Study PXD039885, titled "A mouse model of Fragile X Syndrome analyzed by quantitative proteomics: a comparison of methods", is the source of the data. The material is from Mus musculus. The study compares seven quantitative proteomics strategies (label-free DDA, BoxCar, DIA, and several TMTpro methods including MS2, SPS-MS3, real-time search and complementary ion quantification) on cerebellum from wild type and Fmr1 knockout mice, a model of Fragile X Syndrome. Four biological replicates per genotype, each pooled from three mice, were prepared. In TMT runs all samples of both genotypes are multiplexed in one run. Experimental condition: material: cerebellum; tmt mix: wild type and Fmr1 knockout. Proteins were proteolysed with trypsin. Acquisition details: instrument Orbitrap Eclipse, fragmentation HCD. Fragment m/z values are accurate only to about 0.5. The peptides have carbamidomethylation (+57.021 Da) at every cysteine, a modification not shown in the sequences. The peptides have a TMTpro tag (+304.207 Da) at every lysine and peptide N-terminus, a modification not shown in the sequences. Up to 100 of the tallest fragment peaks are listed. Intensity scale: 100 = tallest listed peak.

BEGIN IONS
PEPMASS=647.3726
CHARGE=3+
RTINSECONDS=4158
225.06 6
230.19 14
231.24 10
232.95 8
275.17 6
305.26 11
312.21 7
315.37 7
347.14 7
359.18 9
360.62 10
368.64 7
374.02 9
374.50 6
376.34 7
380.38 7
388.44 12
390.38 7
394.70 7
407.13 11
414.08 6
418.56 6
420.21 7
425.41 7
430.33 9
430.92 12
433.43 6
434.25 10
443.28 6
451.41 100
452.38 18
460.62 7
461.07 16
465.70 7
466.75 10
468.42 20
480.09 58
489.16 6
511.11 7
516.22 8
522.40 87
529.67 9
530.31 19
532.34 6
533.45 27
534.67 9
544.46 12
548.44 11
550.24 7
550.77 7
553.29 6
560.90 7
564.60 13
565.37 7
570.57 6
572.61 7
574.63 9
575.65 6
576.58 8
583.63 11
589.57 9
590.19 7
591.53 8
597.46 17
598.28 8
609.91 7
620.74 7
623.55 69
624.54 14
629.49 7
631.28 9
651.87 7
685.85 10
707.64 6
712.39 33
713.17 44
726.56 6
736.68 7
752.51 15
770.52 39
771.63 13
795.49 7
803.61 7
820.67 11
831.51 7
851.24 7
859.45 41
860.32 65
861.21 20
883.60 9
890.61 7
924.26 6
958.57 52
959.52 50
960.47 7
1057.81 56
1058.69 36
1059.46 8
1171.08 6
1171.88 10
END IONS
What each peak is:
m/z 451.41: y1
m/z 522.40: y2
m/z 623.55: y3
m/z 770.52: y4
m/z 883.60: y5
m/z 468.42: b1
m/z 597.46: b2
m/z 712.39: b3
m/z 859.45: b4
m/z 958.57: b5
m/z 480.09: b5^2
m/z 529.67: b6^2
m/z 752.51: y4-18
m/z 831.51: a4
m/z 452.38: y1 13C
m/z 598.28: b2 13C
m/z 624.54: y3 13C
m/z 771.63: y4 13C
Call: YEDFVVLFTAK
Certainty: firm, 99%
PTMs: only the fixed ones
Chemical formula: C81[13C]14H144N14[15N]4O24
Monoisotopic mass: 1939.0952 Da
Mass error: +0.4 ppm
Matched intensity: 40%
Bond coverage: 10 of 10
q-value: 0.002
Protein: Plasma alpha-L-fucosidase (Fuca2, Q99KR8)
Taxon: Mus musculus